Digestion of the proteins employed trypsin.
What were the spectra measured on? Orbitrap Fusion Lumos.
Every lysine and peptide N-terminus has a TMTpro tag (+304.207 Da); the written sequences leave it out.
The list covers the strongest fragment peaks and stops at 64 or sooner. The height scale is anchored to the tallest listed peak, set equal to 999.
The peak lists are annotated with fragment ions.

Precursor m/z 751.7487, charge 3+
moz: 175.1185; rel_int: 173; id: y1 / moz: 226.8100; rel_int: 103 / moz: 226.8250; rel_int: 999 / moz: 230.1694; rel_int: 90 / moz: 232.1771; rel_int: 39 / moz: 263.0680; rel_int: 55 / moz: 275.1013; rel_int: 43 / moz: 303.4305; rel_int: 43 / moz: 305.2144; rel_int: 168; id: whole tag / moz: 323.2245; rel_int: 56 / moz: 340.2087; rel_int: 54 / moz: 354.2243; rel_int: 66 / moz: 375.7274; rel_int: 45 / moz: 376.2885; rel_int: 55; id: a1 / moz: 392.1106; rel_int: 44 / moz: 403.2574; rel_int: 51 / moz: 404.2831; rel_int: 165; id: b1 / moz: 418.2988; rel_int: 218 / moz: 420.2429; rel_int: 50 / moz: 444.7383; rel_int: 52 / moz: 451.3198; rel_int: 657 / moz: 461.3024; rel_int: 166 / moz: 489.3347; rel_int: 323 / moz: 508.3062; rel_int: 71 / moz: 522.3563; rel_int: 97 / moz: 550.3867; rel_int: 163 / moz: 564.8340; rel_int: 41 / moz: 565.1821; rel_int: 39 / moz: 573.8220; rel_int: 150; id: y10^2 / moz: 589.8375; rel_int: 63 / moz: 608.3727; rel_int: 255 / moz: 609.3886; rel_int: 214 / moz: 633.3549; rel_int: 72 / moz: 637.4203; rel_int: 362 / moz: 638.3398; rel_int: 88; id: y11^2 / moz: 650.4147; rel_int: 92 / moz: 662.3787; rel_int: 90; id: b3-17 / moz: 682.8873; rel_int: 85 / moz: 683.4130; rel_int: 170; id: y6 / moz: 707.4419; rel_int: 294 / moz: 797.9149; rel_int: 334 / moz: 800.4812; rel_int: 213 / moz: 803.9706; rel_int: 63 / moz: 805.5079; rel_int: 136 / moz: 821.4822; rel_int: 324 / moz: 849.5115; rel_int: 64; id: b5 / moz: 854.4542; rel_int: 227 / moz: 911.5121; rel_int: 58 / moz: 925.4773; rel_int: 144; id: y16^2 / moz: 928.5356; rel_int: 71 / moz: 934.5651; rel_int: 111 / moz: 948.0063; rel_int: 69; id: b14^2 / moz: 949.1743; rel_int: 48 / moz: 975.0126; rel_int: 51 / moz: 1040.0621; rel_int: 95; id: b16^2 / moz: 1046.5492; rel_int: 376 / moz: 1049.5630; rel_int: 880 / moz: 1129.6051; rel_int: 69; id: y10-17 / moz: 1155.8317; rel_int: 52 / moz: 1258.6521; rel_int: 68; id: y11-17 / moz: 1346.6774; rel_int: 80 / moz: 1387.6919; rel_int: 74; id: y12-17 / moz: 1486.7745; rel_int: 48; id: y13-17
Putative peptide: VFQAVEESGYRPNLLAR
Probability correct: 90%
Elemental formula: C95[13C]7H162N26[15N]2O29 | Calculated mass: 2252.2238 Da | Intensity explained: 17% | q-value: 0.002